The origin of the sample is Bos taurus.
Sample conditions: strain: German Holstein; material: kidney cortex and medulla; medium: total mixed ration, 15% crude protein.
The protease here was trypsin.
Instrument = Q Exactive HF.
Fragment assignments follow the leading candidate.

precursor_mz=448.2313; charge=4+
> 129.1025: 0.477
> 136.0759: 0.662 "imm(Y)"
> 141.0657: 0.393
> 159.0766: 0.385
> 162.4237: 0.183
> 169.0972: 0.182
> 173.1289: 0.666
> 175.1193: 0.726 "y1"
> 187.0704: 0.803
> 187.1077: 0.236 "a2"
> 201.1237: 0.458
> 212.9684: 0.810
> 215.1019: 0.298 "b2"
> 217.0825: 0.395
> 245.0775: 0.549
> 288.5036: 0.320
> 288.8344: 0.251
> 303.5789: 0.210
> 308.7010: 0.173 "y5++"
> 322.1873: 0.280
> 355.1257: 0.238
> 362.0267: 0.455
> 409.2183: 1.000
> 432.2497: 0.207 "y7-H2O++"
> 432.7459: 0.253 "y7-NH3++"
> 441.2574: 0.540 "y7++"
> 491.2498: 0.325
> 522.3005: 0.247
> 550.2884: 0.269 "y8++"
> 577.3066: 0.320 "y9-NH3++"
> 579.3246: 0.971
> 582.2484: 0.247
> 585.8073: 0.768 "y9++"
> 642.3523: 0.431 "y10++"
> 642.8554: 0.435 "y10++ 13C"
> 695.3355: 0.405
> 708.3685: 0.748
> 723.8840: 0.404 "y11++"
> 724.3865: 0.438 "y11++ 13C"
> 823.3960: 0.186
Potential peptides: {"VDEYLAW[Dioxidation]QHTALRR": 0.90}
Calculated mass: 1788.8907 Da; Precursor mass error: +3.0 ppm; Intensity explained: 36%; Bonds covered: 8 of 13; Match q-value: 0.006; Protein match: Glutathione S-transferase theta-1 (GSTT1, Q2NL00); Location: 95-108; Neutral mass: 1788.896 Da; Order taken from the database: V1-D2, Q8-H9, T10-R13